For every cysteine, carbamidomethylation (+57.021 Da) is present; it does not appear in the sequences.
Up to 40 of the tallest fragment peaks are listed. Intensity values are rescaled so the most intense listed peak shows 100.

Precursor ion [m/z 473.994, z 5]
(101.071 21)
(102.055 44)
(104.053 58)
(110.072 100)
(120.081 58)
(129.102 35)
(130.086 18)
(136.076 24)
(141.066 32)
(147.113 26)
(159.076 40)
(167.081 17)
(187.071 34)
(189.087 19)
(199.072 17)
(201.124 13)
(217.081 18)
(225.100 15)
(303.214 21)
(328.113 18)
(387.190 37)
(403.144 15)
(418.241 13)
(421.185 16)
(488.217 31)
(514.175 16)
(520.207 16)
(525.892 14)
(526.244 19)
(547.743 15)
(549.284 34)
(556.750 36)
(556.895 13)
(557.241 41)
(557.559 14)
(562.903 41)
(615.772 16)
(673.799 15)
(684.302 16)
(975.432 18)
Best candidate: GEDTEMQNDSFHSDSHMDRK (99%)
Modified residues: none
Elemental formula: C93H140N30O39S2
Backbone bonds with an ion: 11 of 19
Source protein: Protein IWS1 homolog (IWS1, Q96ST2)
Taxon: Homo sapiens
Order not shown by the fragments: G1-E2, D3-T4, E5-Q7, N8-D9, S10-F11, S13-D14, S15-H16
Annotated peaks: [(101.07, "immonium Q"), (102.06, "immonium E"), (104.05, "immonium M"), (110.07, "immonium H"), (120.08, "immonium F"), (129.10, "y1-H2O"), (130.09, "y1-NH3"), (147.11, "y1"), (159.08, "a2"), (187.07, "b2"), (189.09, "internal-DT-CO"), (199.07, "internal-DT-H2O"), (217.08, "internal-DT"), (225.10, "internal-HS"), (303.21, "y2"), (387.19, "y6²⁺"), (403.14, "b4"), (418.24, "y3"), (488.22, "y8²⁺"), (514.18, "b5-H2O"), (525.89, "y13³⁺"), (547.74, "y9-H2O²⁺"), (549.28, "y4"), (556.75, "y9²⁺"), (673.80, "y11²⁺"), (975.43, "y8")]

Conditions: Sample source (organism): Homo sapiens. Sample conditions: method: Q Exactive, LC-MS/MS. Cleaved with trypsin. Acquired with HCD fragmentation.